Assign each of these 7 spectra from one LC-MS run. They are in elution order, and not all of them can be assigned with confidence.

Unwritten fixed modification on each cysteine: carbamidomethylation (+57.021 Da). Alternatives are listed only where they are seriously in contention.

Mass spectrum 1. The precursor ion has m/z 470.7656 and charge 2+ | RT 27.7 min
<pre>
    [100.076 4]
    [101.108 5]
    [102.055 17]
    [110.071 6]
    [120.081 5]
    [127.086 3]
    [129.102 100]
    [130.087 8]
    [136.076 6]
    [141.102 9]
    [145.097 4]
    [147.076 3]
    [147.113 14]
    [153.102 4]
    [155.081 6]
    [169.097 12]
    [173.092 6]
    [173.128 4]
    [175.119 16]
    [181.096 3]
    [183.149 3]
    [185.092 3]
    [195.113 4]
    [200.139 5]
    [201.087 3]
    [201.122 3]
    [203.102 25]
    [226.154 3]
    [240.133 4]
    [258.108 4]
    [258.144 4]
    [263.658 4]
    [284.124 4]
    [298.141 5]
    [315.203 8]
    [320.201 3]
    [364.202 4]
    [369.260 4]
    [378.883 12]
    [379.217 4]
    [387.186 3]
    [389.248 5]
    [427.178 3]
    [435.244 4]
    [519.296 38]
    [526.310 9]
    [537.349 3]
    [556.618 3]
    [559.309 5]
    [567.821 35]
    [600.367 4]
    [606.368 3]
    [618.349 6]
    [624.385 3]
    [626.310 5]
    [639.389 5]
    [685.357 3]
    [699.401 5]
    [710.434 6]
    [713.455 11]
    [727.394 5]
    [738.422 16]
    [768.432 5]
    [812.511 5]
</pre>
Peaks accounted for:
- y1 +R, 175.12
- y3 +LT, 389.25
- y4 +H, 526.31
- y4^2, 263.66
- y5 +L, 639.39
- y5^2, 320.20
- y6 +E, 768.43
- y7^2 +T, 435.24
- b2 +AT, 173.09
- b2-18, 155.08
- b3-18, 284.12
- a2, 145.10
- imm(E), 102.06
- imm(H), 110.07
Proposed sequence: ATELHLTR [fairly high, 90%]
Modifications: none; Cleavages seen: 6 of 7; Residues whose order the peaks leave open: L6-T7

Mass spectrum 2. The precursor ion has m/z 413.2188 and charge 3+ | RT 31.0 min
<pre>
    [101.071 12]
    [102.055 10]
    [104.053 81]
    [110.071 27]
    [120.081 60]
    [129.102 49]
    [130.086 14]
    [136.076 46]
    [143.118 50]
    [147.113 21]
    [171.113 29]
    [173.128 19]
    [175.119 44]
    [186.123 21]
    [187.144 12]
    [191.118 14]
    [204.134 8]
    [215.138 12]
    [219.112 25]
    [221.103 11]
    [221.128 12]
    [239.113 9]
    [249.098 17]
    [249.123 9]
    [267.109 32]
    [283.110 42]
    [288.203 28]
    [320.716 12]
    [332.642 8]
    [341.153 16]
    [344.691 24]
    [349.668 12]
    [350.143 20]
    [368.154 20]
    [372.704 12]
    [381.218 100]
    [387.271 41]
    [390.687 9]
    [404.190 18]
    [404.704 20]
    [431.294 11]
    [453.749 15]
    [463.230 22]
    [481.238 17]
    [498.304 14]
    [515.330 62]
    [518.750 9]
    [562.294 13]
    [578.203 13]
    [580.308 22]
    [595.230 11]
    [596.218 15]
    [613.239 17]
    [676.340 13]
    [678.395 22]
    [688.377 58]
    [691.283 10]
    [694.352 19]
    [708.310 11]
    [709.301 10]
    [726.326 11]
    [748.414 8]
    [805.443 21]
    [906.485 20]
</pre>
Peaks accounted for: -
Proposed sequence: no reliable match

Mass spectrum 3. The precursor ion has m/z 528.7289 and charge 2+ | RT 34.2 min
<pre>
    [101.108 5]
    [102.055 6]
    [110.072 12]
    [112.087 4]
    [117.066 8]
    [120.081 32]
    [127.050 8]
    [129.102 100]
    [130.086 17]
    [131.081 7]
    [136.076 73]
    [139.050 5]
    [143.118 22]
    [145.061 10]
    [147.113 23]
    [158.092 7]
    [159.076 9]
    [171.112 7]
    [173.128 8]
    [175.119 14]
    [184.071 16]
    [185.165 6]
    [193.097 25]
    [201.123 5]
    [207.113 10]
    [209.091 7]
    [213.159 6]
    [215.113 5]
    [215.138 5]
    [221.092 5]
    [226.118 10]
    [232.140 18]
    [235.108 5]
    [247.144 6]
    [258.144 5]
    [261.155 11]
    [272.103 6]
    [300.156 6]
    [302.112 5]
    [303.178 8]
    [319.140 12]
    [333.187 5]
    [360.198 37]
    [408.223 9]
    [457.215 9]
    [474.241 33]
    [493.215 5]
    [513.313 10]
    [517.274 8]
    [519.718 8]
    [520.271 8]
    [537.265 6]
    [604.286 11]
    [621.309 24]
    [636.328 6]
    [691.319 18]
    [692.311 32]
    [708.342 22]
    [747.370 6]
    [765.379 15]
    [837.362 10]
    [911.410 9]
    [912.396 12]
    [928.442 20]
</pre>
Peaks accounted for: -
Proposed sequence: unknown

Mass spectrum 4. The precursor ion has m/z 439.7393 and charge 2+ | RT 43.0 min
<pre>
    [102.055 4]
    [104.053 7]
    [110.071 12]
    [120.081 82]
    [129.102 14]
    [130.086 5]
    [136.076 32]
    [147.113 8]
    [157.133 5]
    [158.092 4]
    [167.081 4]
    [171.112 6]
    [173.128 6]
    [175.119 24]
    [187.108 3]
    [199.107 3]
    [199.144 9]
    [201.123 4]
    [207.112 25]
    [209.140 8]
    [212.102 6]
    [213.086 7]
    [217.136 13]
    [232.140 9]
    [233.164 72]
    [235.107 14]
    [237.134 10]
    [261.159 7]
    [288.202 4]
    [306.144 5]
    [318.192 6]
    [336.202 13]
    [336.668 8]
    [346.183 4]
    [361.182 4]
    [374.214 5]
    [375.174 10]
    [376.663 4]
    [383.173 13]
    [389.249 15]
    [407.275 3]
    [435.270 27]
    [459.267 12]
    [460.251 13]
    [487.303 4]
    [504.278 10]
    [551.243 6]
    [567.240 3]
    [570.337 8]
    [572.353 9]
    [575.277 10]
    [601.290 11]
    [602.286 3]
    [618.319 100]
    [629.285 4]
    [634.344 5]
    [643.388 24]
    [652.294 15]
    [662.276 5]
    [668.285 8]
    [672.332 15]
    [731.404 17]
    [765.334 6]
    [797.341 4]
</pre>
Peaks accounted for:
- y1 +R, 175.12
- y2 +I, 288.20
- y3 +T, 389.25
- y4 +D, 504.28
- y5 +N, 618.32
- y6 +I, 731.40
- b2 +FI, 261.16
- y1-17, 158.09
- y5-17, 601.29
- a2, 233.16
- imm(F), 120.08
Proposed sequence: FINDTIR [high, 98%]
Modifications: none; Cleavages seen: 6 of 6; Species: Marchantia polymorpha; Residues whose order the peaks leave open: none
Apparently also in the isolation window: AYALINGR (2+), giving y2 232.14, b2 235.11, b3 306.14, y3 346.18, y4 459.27, y5 572.35, y6 643.39

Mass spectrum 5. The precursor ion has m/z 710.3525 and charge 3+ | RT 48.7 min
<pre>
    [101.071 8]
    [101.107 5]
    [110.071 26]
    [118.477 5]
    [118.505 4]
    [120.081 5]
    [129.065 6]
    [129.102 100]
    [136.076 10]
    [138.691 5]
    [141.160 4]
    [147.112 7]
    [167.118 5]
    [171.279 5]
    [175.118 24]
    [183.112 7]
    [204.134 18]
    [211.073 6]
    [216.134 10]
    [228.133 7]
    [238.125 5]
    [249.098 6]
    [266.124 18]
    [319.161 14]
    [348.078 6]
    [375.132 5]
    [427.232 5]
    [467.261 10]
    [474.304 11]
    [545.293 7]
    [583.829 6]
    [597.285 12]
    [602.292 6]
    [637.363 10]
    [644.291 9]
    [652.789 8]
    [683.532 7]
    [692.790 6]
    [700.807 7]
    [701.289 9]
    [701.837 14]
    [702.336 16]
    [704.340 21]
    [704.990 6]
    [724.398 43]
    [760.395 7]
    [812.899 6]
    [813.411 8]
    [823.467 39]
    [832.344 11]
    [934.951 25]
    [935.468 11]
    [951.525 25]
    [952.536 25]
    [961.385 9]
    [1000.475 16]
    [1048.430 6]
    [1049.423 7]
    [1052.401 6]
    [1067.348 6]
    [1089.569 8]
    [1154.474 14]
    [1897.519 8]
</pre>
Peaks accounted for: -
Proposed sequence: unassigned

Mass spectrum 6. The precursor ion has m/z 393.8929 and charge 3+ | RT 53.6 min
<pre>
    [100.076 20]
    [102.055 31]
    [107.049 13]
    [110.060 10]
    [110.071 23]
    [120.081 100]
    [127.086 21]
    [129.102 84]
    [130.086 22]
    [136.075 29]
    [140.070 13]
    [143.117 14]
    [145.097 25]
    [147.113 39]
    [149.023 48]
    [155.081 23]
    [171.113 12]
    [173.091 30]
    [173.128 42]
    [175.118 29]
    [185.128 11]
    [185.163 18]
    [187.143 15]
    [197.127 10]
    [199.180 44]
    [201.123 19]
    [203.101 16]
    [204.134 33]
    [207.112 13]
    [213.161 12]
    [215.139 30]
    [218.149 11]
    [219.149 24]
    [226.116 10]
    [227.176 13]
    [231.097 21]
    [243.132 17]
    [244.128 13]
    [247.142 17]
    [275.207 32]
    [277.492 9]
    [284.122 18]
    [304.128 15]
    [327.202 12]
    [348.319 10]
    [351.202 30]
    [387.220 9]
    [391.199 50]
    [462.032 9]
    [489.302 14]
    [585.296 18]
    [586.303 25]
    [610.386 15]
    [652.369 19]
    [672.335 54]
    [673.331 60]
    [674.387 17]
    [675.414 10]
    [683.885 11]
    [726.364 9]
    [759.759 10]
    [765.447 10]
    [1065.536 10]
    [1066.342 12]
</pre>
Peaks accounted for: -
Proposed sequence: not identified

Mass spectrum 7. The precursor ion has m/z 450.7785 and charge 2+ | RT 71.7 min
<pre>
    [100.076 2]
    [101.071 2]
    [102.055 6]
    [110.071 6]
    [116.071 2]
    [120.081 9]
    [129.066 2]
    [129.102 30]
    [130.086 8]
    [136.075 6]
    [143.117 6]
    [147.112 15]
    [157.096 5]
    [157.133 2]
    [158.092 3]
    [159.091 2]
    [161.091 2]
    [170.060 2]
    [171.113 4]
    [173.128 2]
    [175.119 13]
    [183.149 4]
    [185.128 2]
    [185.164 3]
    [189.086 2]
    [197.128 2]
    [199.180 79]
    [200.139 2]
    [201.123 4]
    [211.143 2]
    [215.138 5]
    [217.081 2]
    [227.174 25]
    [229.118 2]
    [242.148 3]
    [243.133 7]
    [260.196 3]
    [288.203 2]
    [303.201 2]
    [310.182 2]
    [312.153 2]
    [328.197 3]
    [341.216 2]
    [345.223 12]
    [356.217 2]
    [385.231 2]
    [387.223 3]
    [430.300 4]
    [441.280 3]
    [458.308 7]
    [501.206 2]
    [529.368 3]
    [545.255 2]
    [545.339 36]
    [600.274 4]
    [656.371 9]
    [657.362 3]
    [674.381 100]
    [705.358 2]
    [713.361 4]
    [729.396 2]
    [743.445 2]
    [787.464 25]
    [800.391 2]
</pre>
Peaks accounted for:
- y1 +R, 175.12
- y2 +L, 288.20
- y3 +G, 345.22
- y4 +L, 458.31
- y5 +S, 545.34
- y6 +E, 674.38
- y7 +L, 787.46
- b2 +LL, 227.17
- b3 +E, 356.22
- y1-17, 158.09
- y3-17, 328.20
- y4-17, 441.28
- y6-18, 656.37
- y7-18^2, 385.23
- a2, 199.18
- LG-28 internal, 143.12
- LG internal, 171.11
- SL-28 internal, 173.13
- ES-28 internal, 189.09
- SL internal, 201.12
- LE-28 internal, 215.14
- ES internal, 217.08
- LE internal, 243.13
- imm(E), 102.06
Proposed sequence: LLESLGLR [high, 99%]
Modifications: none; Cleavages seen: 7 of 7; Residues whose order the peaks leave open: none

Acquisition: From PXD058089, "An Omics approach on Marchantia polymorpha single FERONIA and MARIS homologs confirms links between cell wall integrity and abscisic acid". This one is from Marchantia polymorpha. Experimental condition: run type: fraction series; material: thallus with rhizoids; pooled conditions: Tak-1, Tak-2, Mpfer-1, Mpmri-1; extract: strong cation exchange fractionation; fraction: SCX fraction 8. Proteins were cut into peptides with trypsin. Run on Q Exactive Plus, fragmented with HCD.